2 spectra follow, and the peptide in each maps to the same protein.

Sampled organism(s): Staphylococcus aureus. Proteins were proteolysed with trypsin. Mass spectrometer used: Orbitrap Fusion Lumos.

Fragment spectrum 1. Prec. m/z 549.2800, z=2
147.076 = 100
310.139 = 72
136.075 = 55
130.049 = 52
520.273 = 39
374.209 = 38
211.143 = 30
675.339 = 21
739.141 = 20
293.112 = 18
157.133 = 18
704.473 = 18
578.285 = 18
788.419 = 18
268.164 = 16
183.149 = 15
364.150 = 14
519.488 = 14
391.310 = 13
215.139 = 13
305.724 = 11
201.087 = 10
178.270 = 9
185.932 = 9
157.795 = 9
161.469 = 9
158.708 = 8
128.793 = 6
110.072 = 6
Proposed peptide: LTAEYPLYQ 0.99
Labelled peaks:
147.076 = 100 y1+
310.139 = 72 y2+
136.075 = 55 immonium Y
130.049 = 52 y1-NH3+
520.273 = 39 y4+
374.209 = 38 int YPL
211.143 = 30 int PL
675.339 = 21 b6+
739.141 = 20 n/a
293.112 = 18 y2-NH3+
157.133 = 18 n/a
704.473 = 18 n/a
578.285 = 18 b5+
788.419 = 18 b7+
268.164 = 16 b3-H2O+
183.149 = 15 int PL-CO
364.150 = 14 int AEY
519.488 = 14 n/a
391.310 = 13 n/a
215.139 = 13 b2+
305.724 = 11 n/a
201.087 = 10 int AE
178.270 = 9 n/a
185.932 = 9 n/a
157.795 = 9 n/a
161.469 = 9 n/a
158.708 = 8 n/a
128.793 = 6 n/a
110.072 = 6 n/a

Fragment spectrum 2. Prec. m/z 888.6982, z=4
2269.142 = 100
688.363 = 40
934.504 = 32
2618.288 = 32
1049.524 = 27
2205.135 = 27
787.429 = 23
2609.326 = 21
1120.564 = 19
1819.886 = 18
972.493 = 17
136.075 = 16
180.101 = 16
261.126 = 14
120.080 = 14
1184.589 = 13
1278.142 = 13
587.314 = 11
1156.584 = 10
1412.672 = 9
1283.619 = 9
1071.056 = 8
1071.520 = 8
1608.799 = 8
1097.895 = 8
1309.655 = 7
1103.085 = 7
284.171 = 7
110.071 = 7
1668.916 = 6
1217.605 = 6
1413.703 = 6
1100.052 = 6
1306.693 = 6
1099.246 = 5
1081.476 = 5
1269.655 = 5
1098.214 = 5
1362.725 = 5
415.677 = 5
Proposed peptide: LM[Oxidation]VDM[Oxidation]AHIAGLVAAGLHPNPVEYADFVTTTTHK 0.99
Labelled peaks:
2269.142 = 100 b22+
688.363 = 40 y6+
934.504 = 32 y8+
2618.288 = 32 b25+
1049.524 = 27 y9+
2205.135 = 27 b22-CH4SO+
787.429 = 23 y7+
2609.326 = 21 y25+
1120.564 = 19 y10+
1819.886 = 18 y16+
972.493 = 17 b19++
136.075 = 16 immonium Y
180.101 = 16 n/a
261.126 = 14 b2+
120.080 = 14 immonium F
1184.589 = 13 b11+
1278.142 = 13 n/a
587.314 = 11 y5+
1156.584 = 10 a11+
1412.672 = 9 y12+
1283.619 = 9 y11+
1071.056 = 8 n/a
1071.520 = 8 n/a
1608.799 = 8 y14+
1097.895 = 8 y31+++
1309.655 = 7 b25++
1103.085 = 7 n/a
284.171 = 7 y2+
110.071 = 7 immonium H
1668.916 = 6 n/a
1217.605 = 6 n/a
1413.703 = 6 n/a
1100.052 = 6 n/a
1306.693 = 6 n/a
1099.246 = 5 n/a
1081.476 = 5 n/a
1269.655 = 5 y24++
1098.214 = 5 n/a
1362.725 = 5 n/a
415.677 = 5 b7++

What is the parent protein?
Serine hydroxymethyltransferase (glyA, P66803).

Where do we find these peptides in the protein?
LMVDMAHIAGLVAAGLHPNPVEYADFVTTTTHK (194-226), LTAEYPLYQ (404-412).

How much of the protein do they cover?
42 of 412 amino acid residues (10%).